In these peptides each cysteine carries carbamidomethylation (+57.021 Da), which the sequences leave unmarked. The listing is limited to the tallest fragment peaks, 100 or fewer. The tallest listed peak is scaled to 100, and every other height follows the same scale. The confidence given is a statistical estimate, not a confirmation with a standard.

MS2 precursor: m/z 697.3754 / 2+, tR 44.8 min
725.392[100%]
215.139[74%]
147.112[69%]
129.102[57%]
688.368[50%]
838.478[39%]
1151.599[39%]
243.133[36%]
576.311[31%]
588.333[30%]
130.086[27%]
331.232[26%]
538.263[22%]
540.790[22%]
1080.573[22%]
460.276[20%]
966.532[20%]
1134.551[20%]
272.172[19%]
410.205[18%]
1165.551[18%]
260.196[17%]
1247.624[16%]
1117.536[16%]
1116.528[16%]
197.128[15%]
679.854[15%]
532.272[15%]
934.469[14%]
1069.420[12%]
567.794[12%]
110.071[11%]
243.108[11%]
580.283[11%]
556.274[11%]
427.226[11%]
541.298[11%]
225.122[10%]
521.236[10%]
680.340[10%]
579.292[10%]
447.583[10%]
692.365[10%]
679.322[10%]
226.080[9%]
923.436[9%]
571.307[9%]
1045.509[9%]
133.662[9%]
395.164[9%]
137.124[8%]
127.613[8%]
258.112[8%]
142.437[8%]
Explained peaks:
- 147.112: y1 +K
- 260.196: y2 +L
- 331.232: y3 +A
- 460.276: y4 +E
- 588.333: y5 +Q
- 725.392: y6 +H
- 838.478: y7 +I
- 966.532: y8 +Q
- 1080.573: y9 +N
- 540.790: y9(2+)
- 1151.599: y10 +A
- 576.311: y10(2+)
- 243.133: b2 +EL
- 556.274: b5 +ANQ
- 934.469: b8 +IHQ
- 1134.551: b10 +EA
- 1247.624: b11 +L
- 129.102: y1-18
- 130.086: y1-17
- 571.307: y5-17
- 567.794: y10-17(2+)
- 225.122: b2-18
- 410.205: b4-18
- 538.263: b5-18
- 1045.509: b9-18
- 1116.528: b10-18
- 1117.536: b10-17
- 215.139: a2
- 688.368: precursor-18(2+)
- 243.108: int(NQ)
- 395.164: int(HQE)
- 427.226: int(LANQ)
- 110.071: imm. H
Call: ELANQIHQEALK
Match confidence: 0.99
Modified residues: none; Calculated mass: 1392.7361 Da; Mass error: +0.1 ppm; Matched intensity: 79%; Cleavages seen: 10 of 11; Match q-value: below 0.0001; Protein match: DEAD-box ATP-dependent RNA helicase CshB (cshB, A0ABN3ZFP7); Location: 83-94; Protein's organism: Bacillus atrophaeus; Precursor neutral mass: 1392.736 Da; Stretches of unproven order: E1-L2

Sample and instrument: Sample source (organism): Bacillus atrophaeus ATCC 9372. Sample conditions: strain: ATCC 9372; material: spores; extract: SDS-PAGE single band, trypsin digest. Digested with trypsin. Spectrometer: Q Exactive HF.